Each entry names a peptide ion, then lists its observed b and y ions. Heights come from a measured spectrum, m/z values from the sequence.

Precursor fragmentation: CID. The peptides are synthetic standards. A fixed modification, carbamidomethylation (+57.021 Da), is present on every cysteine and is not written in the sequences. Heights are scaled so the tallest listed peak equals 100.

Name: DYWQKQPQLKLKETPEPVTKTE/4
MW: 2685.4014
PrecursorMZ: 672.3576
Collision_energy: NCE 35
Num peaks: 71
189.105 1 y3^2+
249.108 9 y2
279.098 9 b2
289.163 1 y5^2+
337.690 64 y6^2+
377.203 10 y3
402.211 2 y7^2+
420.222 5 y11^3+
425.198 2 b6^2+
439.231 2 b10^3+
450.737 25 y8^2+
465.177 19 b3
473.725 2 b7^2+
478.251 32 y4
500.615 2 y13^3+
501.261 6 y9^2+
519.624 3 b12^3+
537.754 7 b8^2+
538.310 7 y14^3+
562.638 4 b13^3+
577.319 17 y5
580.996 6 y15^3+
593.235 9 b4
594.296 14 b9^2+
596.321 17 b14^3+
613.347 31 y16^3+
628.672 19 b15^3+
629.830 11 y11^2+
658.343 9 b10^2+
674.372 27 y6
686.372 7 y12^2+
698.732 35 y18^3+
704.037 9 b17^3+
714.885 7 b11^2+
721.330 15 b5
741.418 32 y19^3+
750.419 16 y13^2+
770.742 9 b19^3+
778.933 5 b12^2+
806.961 12 y14^2+
843.454 8 b13^2+
847.123 30 b21^3+
849.389 31 b6
857.799 4 y21^3+
870.991 6 y15^2+
893.978 79 b14^2+
900.467 17 y8
919.517 20 y16^2+
942.504 5 b15^2+
946.442 3 b7
983.546 4 y17^2+
1001.515 3 y9
1007.026 100 b16^2+
1047.594 3 y18^2+
1055.552 1 b17^2+
1074.500 3 b8
1105.086 17 b18^2+
1111.623 1 y19^2+
1130.558 3 y10
1155.610 11 b19^2+
1187.584 4 b9
1204.663 1 y20^2+
1219.658 1 b20^2+
1258.652 1 y11
1315.679 1 b10
1371.737 1 y12
1428.763 1 b11
1499.832 1 y13
1556.858 1 b12
1685.901 1 b13
1838.027 1 y16

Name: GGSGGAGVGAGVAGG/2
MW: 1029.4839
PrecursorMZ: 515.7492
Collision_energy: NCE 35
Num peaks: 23
202.082 1 b3
204.098 14 y3
259.104 1 b4
303.166 3 y4
316.125 2 b5
360.188 16 y5
387.162 15 b6
431.225 9 y6
444.184 6 b7
488.246 100 y7
543.252 45 b8
587.315 6 y8
600.274 6 b9
644.336 34 y9
671.311 16 b10
715.373 4 y10
728.332 5 b11
772.395 4 y11
827.401 34 b12
829.416 5 y12
898.438 41 b13
916.448 1 y13
955.459 1 b14

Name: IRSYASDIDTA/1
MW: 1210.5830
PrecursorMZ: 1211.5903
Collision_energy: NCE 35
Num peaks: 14
357.224 1 b3
419.214 1 y4
520.288 1 b4
534.241 1 y5
591.325 1 b5
621.273 1 y6
678.357 1 b6
793.384 57 b7
855.373 1 y8
906.468 3 b8
942.405 1 y9
1021.495 100 b9
1098.506 1 y10
1122.543 3 b10

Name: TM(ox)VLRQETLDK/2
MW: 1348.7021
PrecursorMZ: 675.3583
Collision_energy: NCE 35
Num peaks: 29
249.090 10 b2
262.140 42 y2
303.161 4 y5^2+
309.176 1 b5^2+
348.159 12 b3
367.190 1 y6^2+
373.205 3 b6^2+
375.224 23 y3
437.726 6 b7^2+
445.241 6 y7^2+
461.243 13 b4
476.271 64 y4
488.250 11 b8^2+
544.792 7 b9^2+
551.317 20 y9^2+
602.306 23 b10^2+
605.314 10 y5
617.344 20 b5
624.834 26 y10^2+
733.373 9 y6
745.403 7 b6
874.445 74 b7
889.474 16 y7
975.493 30 b8
1002.558 15 y8
1088.577 72 b9
1101.626 16 y9
1203.604 100 b10
1248.662 1 y10

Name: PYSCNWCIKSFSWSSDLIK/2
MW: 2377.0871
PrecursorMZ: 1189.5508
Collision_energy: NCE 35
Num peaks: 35
373.281 7 y3
488.308 4 y4
508.186 8 b4
575.340 20 y5
605.263 13 b9^2+
622.229 12 b5
649.343 8 y11^2+
662.372 16 y6
722.313 12 b11^2+
808.308 27 b6
848.451 30 y7
878.940 16 y14^2+
935.483 53 y8
935.961 53 y15^2+
945.901 9 b15^2+
968.339 34 b7
1003.414 50 b16^2+
1015.977 9 y16^2+
1059.493 81 y17^2+
1059.956 81 b17^2+
1081.423 68 b8
1082.552 77 y9
1116.498 52 b18^2+
1141.024 66 y18^2+
1169.584 100 y10
1209.518 19 b9
1296.550 14 b10
1297.679 83 y11
1410.763 32 y12
1443.618 28 b11
1530.650 38 b12
1570.793 41 y13
1756.873 24 y14
1803.762 2 b14
1890.794 1 b15

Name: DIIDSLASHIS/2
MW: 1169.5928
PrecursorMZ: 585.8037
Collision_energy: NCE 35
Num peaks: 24
219.134 9 y2
229.118 17 b2
314.177 1 y6^2+
342.202 8 b3
356.193 14 y3
415.206 1 y8^2+
443.225 21 y4
457.229 6 b4
471.748 17 y9^2+
476.740 56 b9^2+
514.262 33 y5
528.290 4 y10^2+
533.282 40 b10^2+
544.261 7 b5
627.346 7 y6
657.345 13 b6
714.378 13 y7
728.383 18 b7
815.415 13 b8
829.405 32 y8
942.489 34 y9
952.473 100 b9
1055.573 1 y10
1065.557 16 b10

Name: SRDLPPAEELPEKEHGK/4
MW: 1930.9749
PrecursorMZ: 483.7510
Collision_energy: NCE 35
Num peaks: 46
147.113 1 y1
171.100 1 y3^2+
180.087 1 b3^2+
200.115 1 y5^3+
204.134 1 y2
235.622 1 y4^2+
236.629 1 b4^2+
243.129 1 y6^3+
244.140 1 b2
275.480 1 y7^3+
285.156 34 b5^2+
313.175 2 y8^3+
333.682 19 b6^2+
341.193 1 y3
356.189 1 y9^3+
359.167 3 b3
364.190 1 y6^2+
369.201 13 b7^2+
399.203 1 y10^3+
433.722 4 b8^2+
455.233 15 y12^3+
469.259 4 y8^2+
470.236 1 y4
472.251 35 b4
488.256 1 b13^3+
498.243 1 b9^2+
525.279 1 y14^3+
533.780 5 y9^2+
569.304 5 b5
576.957 1 b15^3+
598.301 26 y10^2+
598.331 26 y5
603.312 1 b11^2+
615.655 1 y16^3+
633.820 43 y11^2+
667.833 1 b12^2+
682.346 100 y12^2+
727.373 1 y6
730.873 2 y13^2+
731.880 1 b13^2+
737.394 1 b7
787.415 1 y14^2+
824.426 1 y7
866.437 1 b8
937.510 1 y8
1066.553 1 y9

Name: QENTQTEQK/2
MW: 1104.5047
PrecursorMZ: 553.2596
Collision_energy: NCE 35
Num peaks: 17
258.108 45 b2
275.171 16 y2
317.164 23 y5^2+
367.688 8 y6^2+
372.151 37 b3
404.214 37 y3
424.709 24 y7^2+
489.230 55 y8^2+
505.262 66 y4
601.258 6 b5
633.320 29 y5
702.305 3 b6
734.368 20 y6
831.348 30 b7
848.411 20 y7
959.406 100 b8
977.453 49 y8

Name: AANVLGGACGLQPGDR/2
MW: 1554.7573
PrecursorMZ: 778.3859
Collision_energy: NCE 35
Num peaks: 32
257.124 1 b3
290.146 1 y2
347.167 1 y3
356.193 4 b4
444.220 100 y4
451.711 1 y8^2+
469.277 7 b5
487.230 1 y9^2+
526.298 2 b6
544.251 1 y11^2+
572.279 25 y5
583.320 1 b7
600.793 2 y12^2+
650.327 1 y13^2+
654.357 5 b8
685.363 3 y6
742.384 13 y7
742.867 13 y15^2+
814.388 8 b9
871.409 2 b10
902.415 17 y8
973.452 5 y9
984.493 20 b11
1030.474 14 y10
1087.495 38 y11
1112.552 78 b12
1200.579 13 y12
1209.604 1 b13
1266.626 1 b14
1299.647 1 y13
1381.653 2 b15
1413.690 1 y14

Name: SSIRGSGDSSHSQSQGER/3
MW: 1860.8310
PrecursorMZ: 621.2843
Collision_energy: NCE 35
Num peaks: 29
361.183 5 y3
396.186 2 y7^2+
444.257 3 b4
464.715 14 y8^2+
489.242 6 y4
501.278 5 b5
508.231 2 y9^2+
536.244 14 b11^2+
551.747 52 y10^2+
576.274 32 y5
609.261 81 y11^2+
637.771 3 y12^2+
643.790 15 b13^2+
645.331 2 b7
687.306 14 b14^2+
704.332 14 y6
709.798 7 y14^2+
751.335 12 b15^2+
760.358 59 b8
779.846 10 b16^2+
787.849 100 y15^2+
791.364 46 y7
844.367 26 b17^2+
844.391 26 y16^2+
847.390 8 b9
887.907 4 y17^2+
928.423 2 y8
934.422 13 b10
1071.481 3 b11